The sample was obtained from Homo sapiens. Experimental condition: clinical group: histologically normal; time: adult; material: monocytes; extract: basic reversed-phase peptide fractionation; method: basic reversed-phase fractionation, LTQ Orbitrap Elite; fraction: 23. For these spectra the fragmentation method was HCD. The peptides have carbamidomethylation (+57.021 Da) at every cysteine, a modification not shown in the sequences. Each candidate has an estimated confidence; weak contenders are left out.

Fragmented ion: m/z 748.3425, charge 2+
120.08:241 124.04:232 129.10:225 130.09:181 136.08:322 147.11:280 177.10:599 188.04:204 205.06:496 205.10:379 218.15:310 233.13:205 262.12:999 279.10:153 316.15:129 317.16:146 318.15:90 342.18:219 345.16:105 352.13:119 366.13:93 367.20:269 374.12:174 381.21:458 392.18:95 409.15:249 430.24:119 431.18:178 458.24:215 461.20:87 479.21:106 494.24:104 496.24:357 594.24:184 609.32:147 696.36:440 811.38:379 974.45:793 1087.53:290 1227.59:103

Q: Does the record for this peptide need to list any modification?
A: Yes, it bears oxidation on M4.

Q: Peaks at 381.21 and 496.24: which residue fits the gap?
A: The match is aspartate (D): gap 115.03, residue mass 115.03.

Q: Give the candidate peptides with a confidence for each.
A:
1. GFGM[Oxidation]IYDSLDYAK, 99%

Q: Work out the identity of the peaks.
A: 120.08 is Imm-F; 129.10 is y1-H2O; 130.09 is y1-NH3; 136.08 is Imm-Y; 147.11 is y1; 177.10 is a2; 205.06 is int(GM[Oxidation]); 205.10 is b2; 218.15 is y2; 262.12 is b3; 279.10 is int(YD); 316.15 is int(DSL); 318.15 is int(GM[Oxidation]I); 345.16 is b4-CH4SO; 352.13 is int(FGM[Oxidation]); 366.13 is int(YDS); 381.21 is y3; 392.18 is int(IYD); 409.15 is b4; 431.18 is int(DSLD); 458.24 is b5-CH4SO; 479.21 is y4-NH3; 496.24 is y4; 609.32 is y5; 696.36 is y6; 811.38 is y7; 974.45 is y8; 1087.53 is y9; 1227.59 is y11-CH4SO

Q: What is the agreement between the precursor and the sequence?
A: m/z calculated: 748.3423. Resulting error: +0.2 ppm.

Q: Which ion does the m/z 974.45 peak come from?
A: m/z 974.45 is y8: the last 8 residues (YDSLDYAK), charge 1+.